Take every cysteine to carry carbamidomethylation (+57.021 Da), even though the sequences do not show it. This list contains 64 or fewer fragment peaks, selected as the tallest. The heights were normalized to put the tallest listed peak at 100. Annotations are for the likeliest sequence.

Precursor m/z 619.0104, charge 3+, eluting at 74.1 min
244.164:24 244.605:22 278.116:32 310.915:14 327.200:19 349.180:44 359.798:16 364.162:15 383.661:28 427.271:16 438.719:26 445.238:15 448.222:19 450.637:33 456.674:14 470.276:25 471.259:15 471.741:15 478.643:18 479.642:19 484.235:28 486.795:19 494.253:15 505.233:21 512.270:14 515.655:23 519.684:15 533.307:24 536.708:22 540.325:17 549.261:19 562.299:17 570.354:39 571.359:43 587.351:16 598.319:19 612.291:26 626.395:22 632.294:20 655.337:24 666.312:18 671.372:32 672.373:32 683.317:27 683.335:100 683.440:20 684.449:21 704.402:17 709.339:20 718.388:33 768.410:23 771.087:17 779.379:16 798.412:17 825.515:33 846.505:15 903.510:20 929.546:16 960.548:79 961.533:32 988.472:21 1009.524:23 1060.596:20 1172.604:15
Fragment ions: [(244.164, "y2"), (327.200, "int LVGG"), (484.235, "b5"), (570.354, "y6"), (612.291, "b6"), (655.337, "a7"), (666.312, "b7-NH3"), (683.335, "b7"), (683.440, "y7"), (779.379, "b8-NH3"), (846.505, "y8"), (903.510, "y9"), (960.548, "y10"), (1009.524, "b11"), (1172.604, "b12")]
Rank 1: PTEGVQALVGGYIGGLVPK
Chance of being right: 0.90
Next best: n/a
Mods: none
Mass error: -8.5 ppm
Matched intensity: 30%
Bonds covered: 9 of 18
Precursor neutral mass: 1854.009 Da
Residues the ladder does not order: P1-V5, L8-V9, G14-V17, P18-K19

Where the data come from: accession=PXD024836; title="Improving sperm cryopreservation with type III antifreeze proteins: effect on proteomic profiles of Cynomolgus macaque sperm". Conditions of this sample: organism: Macaca fascicularis; material: sperm. The protease here was trypsin. The mass spectrometer was timsTOF Pro.